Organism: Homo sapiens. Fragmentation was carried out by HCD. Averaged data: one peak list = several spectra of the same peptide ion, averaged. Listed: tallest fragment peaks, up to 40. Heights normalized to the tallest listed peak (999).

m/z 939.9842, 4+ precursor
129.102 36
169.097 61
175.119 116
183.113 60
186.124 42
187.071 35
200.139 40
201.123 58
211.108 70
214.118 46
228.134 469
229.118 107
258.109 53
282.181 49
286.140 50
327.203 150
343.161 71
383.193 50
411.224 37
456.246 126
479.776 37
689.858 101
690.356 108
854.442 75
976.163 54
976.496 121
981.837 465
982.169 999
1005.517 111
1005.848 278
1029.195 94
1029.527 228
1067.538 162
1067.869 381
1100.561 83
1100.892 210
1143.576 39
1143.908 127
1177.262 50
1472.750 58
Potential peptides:
  LNVEVDAAPTVDLNQVLNETRSQYEALVETNRR: 60%
Peak labels:
- 228.134: b2
- 327.203: b3
- 456.246: b4
- 175.119: y1
- 690.356: y11++ M+1
- 689.858: y11++
- 343.161: int. NVE
- 211.108: b2-NH3
- 258.109: int. DAA
- 286.140: int. VDA
- 1177.262: y31+++
- 200.139: a2
- 479.776: y8++